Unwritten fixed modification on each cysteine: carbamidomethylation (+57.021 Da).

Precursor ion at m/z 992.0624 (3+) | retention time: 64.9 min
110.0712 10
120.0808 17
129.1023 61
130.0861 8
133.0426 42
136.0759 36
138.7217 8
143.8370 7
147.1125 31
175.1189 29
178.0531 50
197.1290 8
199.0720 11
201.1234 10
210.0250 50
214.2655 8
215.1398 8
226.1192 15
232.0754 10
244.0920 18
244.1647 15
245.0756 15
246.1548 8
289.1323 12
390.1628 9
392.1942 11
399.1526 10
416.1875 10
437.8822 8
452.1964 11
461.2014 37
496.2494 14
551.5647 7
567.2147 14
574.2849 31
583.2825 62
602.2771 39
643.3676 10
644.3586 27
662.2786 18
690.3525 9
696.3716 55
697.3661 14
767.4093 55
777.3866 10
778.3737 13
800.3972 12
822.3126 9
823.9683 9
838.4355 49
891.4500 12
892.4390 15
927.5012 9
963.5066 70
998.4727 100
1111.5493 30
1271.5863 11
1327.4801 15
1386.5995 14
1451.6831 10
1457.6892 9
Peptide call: CKYDTCNCQNNEDCLCAALSSYAR as its M+1 isotope (probable, 85%)
Modified residues: only the fixed ones
Chemical formula: C116H181N37O45S5
Theoretical neutral mass: 2972.1616 Da
Matched intensity: 45%
Cleavages seen: 14 of 23
From protein: Mucin-2 (MUC2, Q02817)
Location: 614-637
Residues the ladder does not order: C1-K2, T5-E12, S21-Y22
Assigned peaks:
| m/z | ion |
|---|---|
| 175.1189 | y1 +R |
| 246.1548 | y2 +A |
| 496.2494 | y4 +SY |
| 583.2825 | y5 +S |
| 696.3716 | y6 +L |
| 767.4093 | y7 +A |
| 838.4355 | y8 +A |
| 998.4727 | y9 +C |
| 1111.5493 | y10 +L |
| 1271.5863 | y11 +C |
| 1386.5995 | y12 +D |
| 289.1323 | b2 +CK |
| 452.1964 | b3 +Y |
| 567.2147 | b4 +D |
| 392.1942 | y3-NH3 |
| 133.0426 | a1 |
| 201.1234 | int(LS) |
| 232.0754 | int(CA) |
| 244.0920 | int(NE) |
| 245.0756 | int(ED) |
| 136.0759 | imm Y |

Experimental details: The sample material stems from Homo sapiens. Sample conditions: material: colon tissue; method: LC-MS/MS, Q Exactive HF. The digest was prepared with trypsin. The fragmentation method was HCD.